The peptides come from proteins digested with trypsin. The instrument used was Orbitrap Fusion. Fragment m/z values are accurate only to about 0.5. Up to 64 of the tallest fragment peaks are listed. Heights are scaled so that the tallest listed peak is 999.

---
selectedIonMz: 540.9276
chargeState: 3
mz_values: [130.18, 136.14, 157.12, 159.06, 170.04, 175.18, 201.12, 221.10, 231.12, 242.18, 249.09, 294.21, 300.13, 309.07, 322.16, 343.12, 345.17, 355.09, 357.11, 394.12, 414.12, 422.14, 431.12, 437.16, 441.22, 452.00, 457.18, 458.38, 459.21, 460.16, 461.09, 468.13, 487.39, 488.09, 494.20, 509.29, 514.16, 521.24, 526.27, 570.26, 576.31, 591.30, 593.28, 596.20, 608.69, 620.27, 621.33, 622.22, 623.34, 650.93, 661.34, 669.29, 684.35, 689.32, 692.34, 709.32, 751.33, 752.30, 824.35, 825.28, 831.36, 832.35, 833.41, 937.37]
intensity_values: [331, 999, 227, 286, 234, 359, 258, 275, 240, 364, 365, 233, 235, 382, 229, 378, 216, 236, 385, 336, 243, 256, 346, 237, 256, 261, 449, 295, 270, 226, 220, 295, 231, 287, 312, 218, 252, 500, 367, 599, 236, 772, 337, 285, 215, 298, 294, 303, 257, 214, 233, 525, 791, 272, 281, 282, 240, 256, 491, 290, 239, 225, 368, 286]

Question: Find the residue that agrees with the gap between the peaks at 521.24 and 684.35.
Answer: The difference is 163.11, which corresponds to tyrosine (Y), residue mass 163.06.

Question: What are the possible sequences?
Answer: GNHLSAEDLYNM(ox)LK (prob. 0.99)

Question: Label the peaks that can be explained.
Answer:
immonium Y 136.14
y2-18 242.18
b3 309.07
b7(2+) 355.09
b4 422.14
y7(2+) 457.18
b5 509.29
y4 521.24
y5 684.35
b7 709.32
b8 824.35
b8+i 825.28
b9 937.37

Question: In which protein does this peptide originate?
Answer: Ferric uptake regulation protein (Tery_1958, Q113W3), residues 37 to 50.

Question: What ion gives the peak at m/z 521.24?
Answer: That's y4 at m/z 521.24, in other words the last 4 residues (NMLK), charge 1+.